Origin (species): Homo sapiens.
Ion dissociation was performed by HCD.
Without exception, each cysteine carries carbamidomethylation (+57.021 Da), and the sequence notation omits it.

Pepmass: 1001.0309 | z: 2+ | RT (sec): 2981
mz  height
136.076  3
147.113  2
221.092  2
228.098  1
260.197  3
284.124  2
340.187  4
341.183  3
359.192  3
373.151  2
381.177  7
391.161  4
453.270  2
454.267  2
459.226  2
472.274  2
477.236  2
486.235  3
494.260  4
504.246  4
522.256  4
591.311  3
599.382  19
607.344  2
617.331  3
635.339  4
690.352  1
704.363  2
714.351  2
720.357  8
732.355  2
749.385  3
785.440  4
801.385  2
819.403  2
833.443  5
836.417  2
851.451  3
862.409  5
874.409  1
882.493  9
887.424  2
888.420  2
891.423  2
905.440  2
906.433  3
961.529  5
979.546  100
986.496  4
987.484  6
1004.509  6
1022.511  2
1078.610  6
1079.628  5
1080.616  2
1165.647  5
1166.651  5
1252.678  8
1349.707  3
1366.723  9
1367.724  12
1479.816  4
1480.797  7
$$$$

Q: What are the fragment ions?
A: 147.113 (y1) | 260.197 (y2) | 599.382 (y5) | 785.440 (y7) | 882.493 (y8) | 979.546 (y9) | 1078.610 (y10) | 1165.647 (y11) | 1252.678 (y12) | 1366.723 (y13) | 1479.816 (y14) | 221.092 (b2) | 522.256 (b5) | 635.339 (b6) | 749.385 (b7) | 836.417 (b8) | 1022.511 (b10) | 961.529 (y9-H2O) | 1349.707 (y13-NH3) | 391.161 (b4-H2O) | 504.246 (b5-H2O) | 617.331 (b6-H2O) | 732.355 (b7-NH3) | 905.440 (b9-H2O) | 1004.509 (b10-H2O) | 494.260 (a5) | 607.344 (a6) | 284.124 (PGE internal) | 340.187 (EPL internal) | 359.192 (GSTL internal) | 381.177 (PPGE internal) | 453.270 (PLEI internal) | 591.311 (PPGEPL internal) | 136.076 (imm Y) | 1166.651 (y11 13C) | 1367.724 (y13 13C)

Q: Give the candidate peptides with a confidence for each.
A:
1) YGSTLLNSSVPPGEPLEIK, probability 99%

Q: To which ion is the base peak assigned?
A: The peak at m/z 979.546 is the ion y9, which here means the last 9 residues (PPGEPLEIK), charge 1+.

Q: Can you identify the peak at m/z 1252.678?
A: That peak, m/z 1252.678, is y12: the last 12 residues (SSVPPGEPLEIK), charge 1+.